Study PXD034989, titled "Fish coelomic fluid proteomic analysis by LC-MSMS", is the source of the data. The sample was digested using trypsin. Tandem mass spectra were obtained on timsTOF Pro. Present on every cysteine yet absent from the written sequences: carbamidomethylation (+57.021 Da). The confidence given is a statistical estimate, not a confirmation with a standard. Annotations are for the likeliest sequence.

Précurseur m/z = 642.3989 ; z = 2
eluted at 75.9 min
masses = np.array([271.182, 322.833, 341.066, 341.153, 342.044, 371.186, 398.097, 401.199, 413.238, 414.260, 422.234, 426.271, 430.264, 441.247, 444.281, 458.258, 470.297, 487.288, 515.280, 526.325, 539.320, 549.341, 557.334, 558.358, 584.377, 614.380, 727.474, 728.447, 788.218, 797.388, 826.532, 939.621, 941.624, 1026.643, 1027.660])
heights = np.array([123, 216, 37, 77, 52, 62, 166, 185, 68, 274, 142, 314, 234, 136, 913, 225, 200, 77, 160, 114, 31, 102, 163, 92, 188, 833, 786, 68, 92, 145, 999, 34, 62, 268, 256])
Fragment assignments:
444.281 y4
614.380 y6
727.474 y7
826.532 y8
939.621 y9
1026.643 y10
458.258 b5
557.334 b6
426.271 y4-H2O
539.320 b6-H2O
430.264 a5
Call: TGVSLVLGIPTVK, very high
Modifications: none
Chemical formula: C59H106N14O17
Monoisotopic mass: 1282.7860 Da
Error: -2.2 ppm
Share of listed intensity explained: 61%
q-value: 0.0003